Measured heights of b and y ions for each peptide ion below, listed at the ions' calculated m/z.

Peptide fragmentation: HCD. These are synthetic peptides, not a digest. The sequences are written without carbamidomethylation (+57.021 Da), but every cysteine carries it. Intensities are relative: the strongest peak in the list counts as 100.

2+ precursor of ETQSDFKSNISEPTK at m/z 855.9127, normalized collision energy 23
345.213 100 y3
561.288 20 y5
676.838 8 y12++
740.868 40 y13++
791.391 36 y14++
875.447 46 y8
1003.542 22 y9
1150.610 30 y10
1352.669 10 y12
1366.612 41 b12

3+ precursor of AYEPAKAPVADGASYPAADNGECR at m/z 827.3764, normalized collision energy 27
175.119 2 y1
235.108 17 b2
335.150 4 y2
364.150 13 b3
495.209 64 y9++
521.214 3 y4
576.741 7 y10++
585.793 13 b12++
621.312 9 b13++
635.257 10 y5
664.828 6 b14++
731.372 4 b7
750.284 10 y6
821.321 14 y7
892.358 14 y8
927.493 3 b9
989.411 100 y9
1058.990 5 y21++
1152.474 6 y10
1239.506 6 y11
1328.648 5 b14
1491.711 9 b15

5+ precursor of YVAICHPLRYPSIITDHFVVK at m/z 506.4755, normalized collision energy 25
147.113 23 y1
173.128 5 y3++
246.181 7 y2
263.139 71 b2
315.192 16 y5++
334.176 6 b3
345.250 5 y3
423.229 7 y7++
447.260 16 b4
479.771 8 y8++
492.318 10 y4
579.830 7 y10++
595.673 52 y15+++
628.356 5 y11++
629.377 13 y5
637.329 4 b10++
641.360 48 y16+++
694.703 100 y17+++
732.398 28 y18+++
744.404 7 y6
756.077 16 y19+++
845.452 17 y7
893.007 19 y15++